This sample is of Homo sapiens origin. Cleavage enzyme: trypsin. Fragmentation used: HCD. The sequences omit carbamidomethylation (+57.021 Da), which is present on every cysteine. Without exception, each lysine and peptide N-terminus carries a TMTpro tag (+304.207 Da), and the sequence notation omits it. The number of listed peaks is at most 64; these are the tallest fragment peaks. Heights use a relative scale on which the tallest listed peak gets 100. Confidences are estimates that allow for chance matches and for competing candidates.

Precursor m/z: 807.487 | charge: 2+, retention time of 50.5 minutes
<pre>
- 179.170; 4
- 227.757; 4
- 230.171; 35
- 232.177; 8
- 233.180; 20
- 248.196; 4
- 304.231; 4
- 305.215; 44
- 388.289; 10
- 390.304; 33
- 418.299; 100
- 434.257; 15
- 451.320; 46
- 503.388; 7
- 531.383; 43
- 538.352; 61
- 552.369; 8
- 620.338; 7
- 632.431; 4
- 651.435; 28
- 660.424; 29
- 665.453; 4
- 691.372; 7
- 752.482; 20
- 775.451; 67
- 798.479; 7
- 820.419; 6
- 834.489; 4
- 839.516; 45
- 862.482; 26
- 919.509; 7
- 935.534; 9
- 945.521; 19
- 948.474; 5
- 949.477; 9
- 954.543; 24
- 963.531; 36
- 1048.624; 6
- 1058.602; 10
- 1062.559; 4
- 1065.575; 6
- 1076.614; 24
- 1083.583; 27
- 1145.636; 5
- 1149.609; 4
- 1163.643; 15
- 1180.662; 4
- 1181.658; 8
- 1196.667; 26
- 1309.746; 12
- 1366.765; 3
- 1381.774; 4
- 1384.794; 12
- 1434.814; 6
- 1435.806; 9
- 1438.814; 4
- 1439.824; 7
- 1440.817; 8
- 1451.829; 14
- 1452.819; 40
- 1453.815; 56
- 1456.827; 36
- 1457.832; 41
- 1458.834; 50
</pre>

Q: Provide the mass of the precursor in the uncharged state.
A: Subtract 1.00728 from the m/z and multiply the result by 2: 1612.959 Da.

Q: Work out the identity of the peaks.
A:
y_1: 451.320
y_2: 538.352
y_3: 651.435
y_4: 752.482
y_5: 839.516
y_6: 954.543
y_7: 1083.583
y_8: 1196.667
b_1: 418.299
b_2: 531.383
b_3: 660.424
b_4: 775.451
b_5: 862.482
b_6: 963.531
b_7: 1076.614
b_8: 1163.643
y_7-H2O: 1065.575
b_6-H2O: 945.521
b_7-H2O: 1058.602
b_8-H2O: 1145.636
a_1: 390.304
a_2: 503.388
a_3: 632.431
a_5: 834.489
a_6: 935.534
a_7: 1048.624
parent-H2O^2+: 798.479
tag ion: 305.215

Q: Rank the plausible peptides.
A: LIEDSTLSK
Certainty: 99%
Could also be: none found

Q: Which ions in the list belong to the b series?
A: b1, b2, b3, b4, b5, b6, b7 and b8.

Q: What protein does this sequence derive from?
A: Ubiquitin carboxyl-terminal hydrolase 24 (USP24, Q9UPU5), residues 413 to 421.

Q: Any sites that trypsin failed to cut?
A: No missed cleavages.